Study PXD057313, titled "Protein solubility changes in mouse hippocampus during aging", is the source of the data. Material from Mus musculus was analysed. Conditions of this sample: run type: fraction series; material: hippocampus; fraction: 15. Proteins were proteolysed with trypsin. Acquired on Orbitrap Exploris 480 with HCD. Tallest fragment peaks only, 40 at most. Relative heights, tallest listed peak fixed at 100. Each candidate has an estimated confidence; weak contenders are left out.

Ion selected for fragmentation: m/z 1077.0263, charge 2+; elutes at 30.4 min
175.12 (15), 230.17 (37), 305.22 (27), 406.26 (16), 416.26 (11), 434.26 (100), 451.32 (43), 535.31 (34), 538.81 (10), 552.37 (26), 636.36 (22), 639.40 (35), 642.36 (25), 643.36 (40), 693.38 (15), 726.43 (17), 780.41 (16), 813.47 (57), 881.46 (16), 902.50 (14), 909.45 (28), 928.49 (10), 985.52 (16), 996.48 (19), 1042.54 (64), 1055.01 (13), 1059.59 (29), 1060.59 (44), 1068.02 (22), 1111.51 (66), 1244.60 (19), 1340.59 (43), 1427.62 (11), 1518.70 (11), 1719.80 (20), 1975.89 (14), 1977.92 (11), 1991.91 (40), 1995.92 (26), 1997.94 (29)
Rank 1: [TMTpro]-ETTGSESDGGDSSSTK[TMTpro]
How sure: confident, 99%
Molecular formula: C73[13C]14H143N19[15N]4O39
Calculated mass: 2152.0265 Da
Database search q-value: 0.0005
From protein: SH3 domain-containing kinase-binding protein 1 (Sh3kbp1, Q8R550)
Precursor neutral mass: 2152.038 Da
Residues the ladder does not order: none
Ion assignments: 305.22 tag ion | 406.26 a1+ | 434.26 b1+ | 451.32 y1+ | 535.31 b2+ | 552.37 y2+ | 636.36 b3+ | 639.40 y3+ | 693.38 b4+ | 726.43 y4+ | 780.41 b5+ | 813.47 y5+ | 881.46 a6+ | 909.45 b6+ | 928.49 y6+ | 985.52 y7+ | 996.48 b7+ | 1042.54 y8+ | 1068.02 precursor-H2O++ | 1111.51 b8+ | 1244.60 y10+ | 1340.59 b11+ | 1427.62 b12+ | 1719.80 y15+